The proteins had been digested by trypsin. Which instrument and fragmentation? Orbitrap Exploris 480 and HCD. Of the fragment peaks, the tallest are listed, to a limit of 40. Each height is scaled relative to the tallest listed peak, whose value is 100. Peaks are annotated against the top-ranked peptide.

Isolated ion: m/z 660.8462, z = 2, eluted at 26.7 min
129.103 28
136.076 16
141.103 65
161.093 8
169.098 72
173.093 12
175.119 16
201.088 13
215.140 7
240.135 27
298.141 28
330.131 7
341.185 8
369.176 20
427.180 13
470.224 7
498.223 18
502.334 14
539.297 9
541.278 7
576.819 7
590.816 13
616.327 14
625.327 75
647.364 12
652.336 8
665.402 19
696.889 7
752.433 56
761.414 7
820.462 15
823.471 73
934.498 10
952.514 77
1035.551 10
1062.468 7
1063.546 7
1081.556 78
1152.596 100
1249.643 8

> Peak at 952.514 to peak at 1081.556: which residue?
A gap of 129.042 fits glutamate (E), residue mass 129.043.

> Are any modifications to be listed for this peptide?
No.

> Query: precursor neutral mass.
It is 1319.678 Da, since (m/z − 1.00728) × 2 gives that value.

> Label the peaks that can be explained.
| m/z | ion |
|---|---|
| 136.08 | imm. Y |
| 141.10 | a2 |
| 169.10 | b2 |
| 173.09 | internal AE-28 |
| 175.12 | y1 |
| 201.09 | internal AE |
| 215.14 | internal TL |
| 240.14 | b3 |
| 298.14 | internal PAE |
| 330.13 | internal AEE |
| 341.19 | a4 |
| 369.18 | b4 |
| 470.22 | a5 |
| 498.22 | b5 |
| 502.33 | y4 |
| 541.28 | y9^2 |
| 616.33 | y11-18^2 |
| 625.33 | y11^2 |
| 652.34 | precursor-17^2 |
| 665.40 | y5 |
| 752.43 | y6 |
| 823.47 | y7 |
| 934.50 | y8-18 |
| 952.51 | y8 |
| 1063.55 | y9-18 |
| 1081.56 | y9 |
| 1152.60 | y10 |
| 1249.64 | y11 |

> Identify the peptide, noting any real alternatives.
1. APAEEASYTLLR	0.99

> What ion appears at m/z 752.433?
The peak at m/z 752.433 is assigned to y6, which represents the last 6 residues (SYTLLR), charge 1+.

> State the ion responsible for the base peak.
The ion observed at m/z 1152.596 is y10. It represents the last 10 residues (AEEASYTLLR), charge 1+.

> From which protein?
RNA polymerase sigma factor SigA (sigA, A0A1M6A647, Desulfofundulus thermosubterraneus), residues 281 to 292.

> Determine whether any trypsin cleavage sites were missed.
Missed cleavages: none.